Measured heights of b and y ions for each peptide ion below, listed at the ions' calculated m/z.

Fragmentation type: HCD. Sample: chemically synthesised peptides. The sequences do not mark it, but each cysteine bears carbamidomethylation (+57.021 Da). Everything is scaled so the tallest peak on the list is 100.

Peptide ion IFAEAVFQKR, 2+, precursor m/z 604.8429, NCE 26
175.119 = 11 <y1+>
261.160 = 71 <b2+>
303.214 = 6 <y2+>
332.197 = 26 <b3+>
339.208 = 1 <y5++>
374.727 = 6 <y6++>
431.272 = 11 <y3+>
439.248 = 13 <y7++>
461.239 = 14 <b4+>
474.767 = 83 <y8++>
532.277 = 10 <b5+>
548.301 = 97 <y9++>
578.341 = 46 <y4+>
631.345 = 7 <b6+>
677.409 = 34 <y5+>
748.446 = 47 <y6+>
778.413 = 1 <b7+>
877.489 = 35 <y7+>
906.472 = 1 <b8+>
948.526 = 100 <y8+>
1034.567 = 1 <b9+>
1095.595 = 13 <y9+>

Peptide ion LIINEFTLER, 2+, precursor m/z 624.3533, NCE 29
175.119 = 16 <y1+>
227.175 = 96 <b2+>
304.162 = 6 <y2+>
340.259 = 8 <b3+>
417.246 = 7 <y3+>
454.302 = 3 <b4+>
511.269 = 22 <y8++>
518.293 = 23 <y4+>
567.811 = 3 <y9++>
583.345 = 5 <b5+>
665.362 = 37 <y5+>
794.404 = 33 <y6+>
831.461 = 4 <b7+>
908.447 = 84 <y7+>
1021.531 = 100 <y8+>
1134.615 = 8 <y9+>

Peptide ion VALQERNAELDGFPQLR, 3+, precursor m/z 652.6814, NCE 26
171.113 = 20 <b2+>
257.161 = 28 <y4++>
330.695 = 4 <y5++>
441.743 = 11 <b8++>
506.265 = 31 <b9++>
513.314 = 100 <y4+>
620.320 = 20 <b11++>
648.831 = 20 <b12++>
660.383 = 4 <y5+>
708.373 = 10 <y12++>
717.404 = 50 <y6+>
772.894 = 11 <y13++>
832.431 = 69 <y7+>
836.924 = 35 <y14++>
893.466 = 53 <y15++>
928.984 = 25 <y16++>
945.515 = 19 <y8+>
1011.522 = 30 <b9+>
1074.558 = 5 <y9+>
1296.654 = 10 <b12+>

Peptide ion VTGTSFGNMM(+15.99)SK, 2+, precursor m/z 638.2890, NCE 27
147.113 = 6 <y1+>
201.123 = 62 <b2+>
234.145 = 11 <y2+>
258.145 = 3 <b3+>
359.193 = 12 <b4+>
381.180 = 13 <y3+>
415.680 = 4 <y7++>
446.225 = 1 <b5+>
459.196 = 9 <y8++>
509.720 = 5 <y9++>
512.221 = 12 <y4+>
538.231 = 6 <y10++>
588.755 = 21 <y11++>
593.293 = 3 <b6+>
626.264 = 10 <y5+>
683.285 = 75 <y6+>
764.357 = 1 <b8+>
830.354 = 53 <y7+>
917.386 = 74 <y8+>
1018.433 = 19 <y9+>
1075.455 = 100 <y10+>
1176.502 = 15 <y11+>

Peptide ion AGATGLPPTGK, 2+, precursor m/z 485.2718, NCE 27
129.066 = 8 <b2+>
147.113 = 3 <y1+>
200.103 = 13 <b3+>
204.134 = 3 <y2+>
301.151 = 10 <b4+>
358.172 = 6 <b5+>
385.724 = 7 <y8++>
402.235 = 4 <y4+>
471.256 = 11 <b6+>
499.287 = 100 <y5+>
568.309 = 1 <b7+>
612.372 = 10 <y6+>
669.393 = 43 <y7+>
770.441 = 22 <y8+>
841.478 = 4 <y9+>
898.499 = 2 <y10+>

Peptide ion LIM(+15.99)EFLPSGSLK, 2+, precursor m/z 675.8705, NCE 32
147.113 = 5 <y1+>
227.175 = 20 <b2+>
260.197 = 3 <y2+>
294.671 = 2 <y6++>
347.229 = 3 <y3+>
351.213 = 1 <y7++>
374.211 = 14 <b3+>
404.250 = 5 <y4+>
491.282 = 5 <y5+>
503.253 = 7 <b4+>
562.786 = 10 <y10++>
588.335 = 100 <y6+>
619.328 = 2 <y11++>
650.322 = 6 <b5+>
701.419 = 31 <y7+>
763.406 = 1 <b6+>
848.488 = 28 <y8+>
977.530 = 27 <y9+>
1124.566 = 21 <y10+>
1237.650 = 1 <y11+>

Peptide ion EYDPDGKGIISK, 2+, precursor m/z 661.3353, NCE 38
147.113 = 41 <y1+>
234.145 = 100 <y2+>
293.113 = 8 <b2+>
323.218 = 1 <y6++>
347.229 = 32 <y3+>
351.729 = 6 <y7++>
408.140 = 3 <b3+>
409.243 = 8 <y8++>
457.769 = 90 <y9++>
460.313 = 8 <y4+>
515.282 = 11 <y10++>
517.334 = 47 <y5+>
596.814 = 1 <y11++>
645.429 = 9 <y6+>
677.241 = 1 <b6+>
702.451 = 55 <y7+>
805.336 = 1 <b7+>
817.478 = 35 <y8+>
862.358 = 6 <b8+>
914.531 = 74 <y9+>
975.442 = 4 <b9+>
1029.557 = 14 <y10+>
1192.621 = 1 <y11+>

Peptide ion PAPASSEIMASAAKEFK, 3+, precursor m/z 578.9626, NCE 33
147.113 = 16 <y1+>
169.097 = 100 <b2+>
266.150 = 3 <b3+>
294.181 = 46 <y2+>
311.682 = 2 <y5++>
337.187 = 10 <b4+>
347.200 = 3 <y6++>
390.716 = 17 <y7++>
423.224 = 16 <y3+>
424.219 = 7 <b5+>
426.235 = 12 <y8++>
491.755 = 10 <y9++>
511.251 = 6 <b6+>
548.297 = 6 <y10++>
551.319 = 23 <y4+>
612.818 = 5 <y11++>
640.294 = 48 <b7+>
656.334 = 18 <y12++>
656.832 = 5 <b14++>
693.393 = 28 <y6+>
699.850 = 32 <y13++>
735.369 = 34 <y14++>
753.378 = 40 <b8+>
780.425 = 76 <y7+>
783.895 = 73 <y15++>
819.414 = 11 <y16++>
851.462 = 99 <y8+>
884.418 = 3 <b9+>
982.503 = 74 <y9+>
1095.587 = 22 <y10+>
1224.629 = 7 <y11+>
1311.661 = 9 <y12+>
1312.657 = 5 <b14+>
1398.693 = 13 <y13+>
1469.730 = 3 <y14+>